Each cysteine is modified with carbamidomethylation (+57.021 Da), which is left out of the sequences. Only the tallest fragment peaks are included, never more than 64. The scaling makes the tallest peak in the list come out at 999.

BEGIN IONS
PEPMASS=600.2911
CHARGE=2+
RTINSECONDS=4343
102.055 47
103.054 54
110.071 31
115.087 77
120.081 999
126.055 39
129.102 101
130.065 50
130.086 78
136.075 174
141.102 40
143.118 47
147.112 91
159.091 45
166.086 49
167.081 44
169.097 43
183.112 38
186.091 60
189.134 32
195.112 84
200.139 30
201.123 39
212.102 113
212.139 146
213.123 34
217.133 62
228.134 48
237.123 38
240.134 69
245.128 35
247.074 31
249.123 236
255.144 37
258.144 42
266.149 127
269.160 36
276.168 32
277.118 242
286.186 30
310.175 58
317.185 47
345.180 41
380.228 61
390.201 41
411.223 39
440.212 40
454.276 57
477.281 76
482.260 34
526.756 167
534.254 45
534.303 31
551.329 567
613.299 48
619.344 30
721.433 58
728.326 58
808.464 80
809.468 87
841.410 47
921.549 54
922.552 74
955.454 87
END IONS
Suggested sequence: FPNLDMATYK (confidence 99%)
Mass error: -1.3 ppm
Backbone bonds with an ion: 9 of 9
From protein: Bm8921 (Bm8921, A0A0J9XNK3)
Taxon: Brugia malayi
Neutral mass: 1198.568 Da
Order not shown by the fragments: none
Ions assigned:
F immonium 120.081
y1-H2O 129.102
y1-NH3 130.086
Y immonium 136.075
y1 147.112
a2 217.133
b2 245.128
y2 310.175
y3 411.223
int PNLD 440.212
y4 482.260
y9(2+) 526.756
y5 613.299
y6 728.326
y7 841.410
y8 955.454

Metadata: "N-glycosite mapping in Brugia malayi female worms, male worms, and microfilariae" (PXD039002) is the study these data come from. Sample from Brugia malayi. Conditions of this sample: material: microfilariae; time: microfilariae; treatment: PNGase F deglycosylation in 18O water; extract: total tryptic peptides (no enrichment). The proteins underwent trypsin digestion. The instrument was Q Exactive, and the fragmentation method was HCD.